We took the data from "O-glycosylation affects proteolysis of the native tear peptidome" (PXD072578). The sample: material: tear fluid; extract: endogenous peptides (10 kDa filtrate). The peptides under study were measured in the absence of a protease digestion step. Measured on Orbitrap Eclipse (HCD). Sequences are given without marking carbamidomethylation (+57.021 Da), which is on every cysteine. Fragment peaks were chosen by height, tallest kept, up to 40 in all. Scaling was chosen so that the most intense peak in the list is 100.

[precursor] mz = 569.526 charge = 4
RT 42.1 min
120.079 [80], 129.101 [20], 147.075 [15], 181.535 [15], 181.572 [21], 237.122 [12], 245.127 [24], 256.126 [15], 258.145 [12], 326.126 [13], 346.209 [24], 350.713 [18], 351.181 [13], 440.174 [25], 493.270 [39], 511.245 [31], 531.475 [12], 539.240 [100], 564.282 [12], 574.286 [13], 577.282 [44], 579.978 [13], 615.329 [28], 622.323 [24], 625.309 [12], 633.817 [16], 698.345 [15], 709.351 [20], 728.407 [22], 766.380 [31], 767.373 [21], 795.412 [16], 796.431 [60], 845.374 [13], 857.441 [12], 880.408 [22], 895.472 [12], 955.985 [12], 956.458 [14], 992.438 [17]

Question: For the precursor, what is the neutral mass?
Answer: The expression (m/z − 1.00728) × 4 evaluates to 2274.075 Da.

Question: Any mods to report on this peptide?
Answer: No, nothing to report.

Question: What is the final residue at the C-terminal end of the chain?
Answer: Lysine, K.

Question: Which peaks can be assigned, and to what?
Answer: 346.209 (y_3 +AQK), 493.270 (y_4 +F), 622.323 (y_5 +E), 709.351 (y_6 +S), 766.380 (y_7 +G), 880.408 (y_8 +N), 326.126 (b_3 +GMH), 440.174 (b_5 +GG), 539.240 (b_6 +V), 577.282 (b_12²⁺), 633.817 (b_13²⁺ +I), 698.345 (b_14²⁺ +E), 129.101 (y_1-H2O), 258.145 (y_2-NH3), 992.438 (y_9-NH3), 625.309 (b_13-NH3²⁺), 956.458 (b_19-H2O²⁺), 511.245 (a_6), 615.329 (int. PGGKQF), 120.079 (imm(F))

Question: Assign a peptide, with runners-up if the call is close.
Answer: GMHGGVPGGKQFIENGSEFAQK
Posterior probability: 0.99